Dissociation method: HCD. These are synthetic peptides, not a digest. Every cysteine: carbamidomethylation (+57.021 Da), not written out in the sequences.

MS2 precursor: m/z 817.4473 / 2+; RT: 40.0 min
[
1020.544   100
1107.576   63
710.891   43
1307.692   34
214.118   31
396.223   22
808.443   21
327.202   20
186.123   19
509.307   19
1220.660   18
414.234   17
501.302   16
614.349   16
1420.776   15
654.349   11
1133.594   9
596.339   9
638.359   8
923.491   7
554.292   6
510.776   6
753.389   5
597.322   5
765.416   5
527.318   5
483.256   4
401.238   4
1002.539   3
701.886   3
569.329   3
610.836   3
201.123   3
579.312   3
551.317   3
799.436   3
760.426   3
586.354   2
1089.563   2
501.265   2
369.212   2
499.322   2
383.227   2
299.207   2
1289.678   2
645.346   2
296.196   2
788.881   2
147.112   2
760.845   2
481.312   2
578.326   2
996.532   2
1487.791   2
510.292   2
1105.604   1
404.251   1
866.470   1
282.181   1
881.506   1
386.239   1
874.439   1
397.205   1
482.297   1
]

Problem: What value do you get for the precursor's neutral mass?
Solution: M = (m/z − 1.00728) × 2 = 1632.880 Da.

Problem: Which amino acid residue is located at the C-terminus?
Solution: Lysine, K.

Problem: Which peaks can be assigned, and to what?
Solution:
147.112  y1 +K
404.251  y4 +GSL
501.302  y5 +P
638.359  y6 +H
753.389  y7 +D
866.470  y8 +I
923.491  y9 +G
1020.544  y10 +P
510.776  y10^2
1107.576  y11 +S
554.292  y11^2
1220.660  y12 +L
610.836  y12^2
1307.692  y13 +S
654.349  y13^2
1420.776  y14 +L
710.891  y14^2
760.426  y15^2 +V
214.118  b2 +NV
327.202  b3 +L
414.234  b4 +S
527.318  b5 +L
614.349  b6 +S
881.506  b9 +PGI
996.532  b10 +D
1133.594  b11 +H
1487.791  b15
386.239  y4-18
1002.539  y10-18
1089.563  y11-18
1289.678  y13-18
645.346  y13-18^2
701.886  y14-18^2
396.223  b4-18
397.205  b4-17
509.307  b5-18
510.292  b5-17
596.339  b6-18
597.322  b6-17
186.123  a2
299.207  a3
499.322  a5
586.354  a6
1105.604  a11
808.443  precursor-18^2
201.123  int LS
401.238  int LSLS

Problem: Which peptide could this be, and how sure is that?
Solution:
1. NVLSLSPGIDHPGSLK | confident, 99%

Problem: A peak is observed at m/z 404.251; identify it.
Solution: For m/z 404.251, the assignment is y4: the last 4 residues (GSLK), charge 1+.